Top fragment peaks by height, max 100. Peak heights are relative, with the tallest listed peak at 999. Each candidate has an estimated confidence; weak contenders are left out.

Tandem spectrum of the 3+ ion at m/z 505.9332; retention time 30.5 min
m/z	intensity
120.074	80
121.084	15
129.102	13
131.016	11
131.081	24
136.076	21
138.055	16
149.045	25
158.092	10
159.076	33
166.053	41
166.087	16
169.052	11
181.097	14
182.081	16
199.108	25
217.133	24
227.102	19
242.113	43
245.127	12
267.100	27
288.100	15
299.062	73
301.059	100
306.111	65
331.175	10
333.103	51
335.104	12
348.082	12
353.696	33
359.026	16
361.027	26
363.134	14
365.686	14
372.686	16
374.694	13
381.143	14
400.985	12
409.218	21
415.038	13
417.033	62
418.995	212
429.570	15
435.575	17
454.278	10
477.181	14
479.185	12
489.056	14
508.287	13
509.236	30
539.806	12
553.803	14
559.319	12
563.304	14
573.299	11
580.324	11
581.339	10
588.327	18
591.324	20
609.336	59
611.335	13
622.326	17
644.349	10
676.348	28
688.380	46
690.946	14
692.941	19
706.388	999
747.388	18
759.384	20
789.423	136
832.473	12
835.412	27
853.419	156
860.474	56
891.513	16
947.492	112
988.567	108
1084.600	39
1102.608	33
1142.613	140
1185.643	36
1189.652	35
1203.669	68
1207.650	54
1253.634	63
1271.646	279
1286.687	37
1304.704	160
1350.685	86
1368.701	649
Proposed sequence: FPENLRHLKNTM(+15.99), probability 99%
Monoisotopic mass: 1514.7664 Da
Error: +7.5 ppm
Matched intensity: 33%
Bonds covered: 9 of 11
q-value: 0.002
Protein: HLA class II histocompatibility antigen gamma chain (CD74, P04233)
Observed mass: 1514.778 Da
Ion assignments: 166.053 (y1); 217.133 (a2); 245.127 (b2); 267.100 (y2); 363.134 (y3-H2O); 381.143 (y3); 509.236 (y4); 559.319 (b9-H2O++); 622.326 (y5); 676.348 (y11-NH3++); 747.388 (PENLRH internal); 759.384 (y6); 1142.613 (y9); 1207.650 (y10-CH4SO); 1253.634 (y10-H2O); 1271.646 (y10); 1304.704 (y11-CH4SO); 1350.685 (y11-H2O); 1368.701 (y11)
Likely also present: SAM(+15.99)PTVRSF, charge 2, m/z 506.26; its peaks: 159.076 (b2); 166.087 (y1); 306.111 (b3); 409.218 (y3); 508.287 (y4); 609.336 (y5); 706.388 (y6); 853.419 (y7)

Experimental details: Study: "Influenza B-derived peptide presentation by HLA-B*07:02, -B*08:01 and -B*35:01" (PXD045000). The sample originates from Homo sapiens. Experimental condition: strain: C1R.B*35:01; material: B-lymphoblastoid cells; genotype: transfected with HLA-B*35:01; treatment: uninfected; extract: HLA class I peptides immunopurified with W6/32 antibody; fraction: pool 7. Measurement was carried out with no protease digestion. The mass spectrometer was Q Exactive.